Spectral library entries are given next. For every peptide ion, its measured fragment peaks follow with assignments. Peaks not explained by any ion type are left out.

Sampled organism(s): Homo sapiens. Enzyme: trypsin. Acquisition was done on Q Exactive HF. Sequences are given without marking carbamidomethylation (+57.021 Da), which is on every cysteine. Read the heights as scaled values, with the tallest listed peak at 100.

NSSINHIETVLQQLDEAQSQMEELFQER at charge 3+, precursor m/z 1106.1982
242.150	30	LQ internal
245.077	12	DE internal
257.125	17	QQ internal
304.162	15	y2
316.115	15	DEA internal
357.177	14	QLD internal
370.210	19	LQQ internal
432.221	47	y3
579.290	64	y4
653.297	23	b6
692.374	44	y5
766.384	33	b7
821.417	46	y6
895.429	29	b8
950.454	53	y7
978.464	18	b9-18
996.471	24	b9
1077.538	46	b10-18
1081.500	50	y8
1095.545	58	b10
1191.591	12	b11-17
1208.634	61	b11
1296.595	100	y10
1336.675	35	b12
1407.619	22	y11-17
1424.648	46	y11
1495.689	45	y12
1577.836	13	b14
1624.739	17	y13
1739.762	31	y14
Confidence: 99%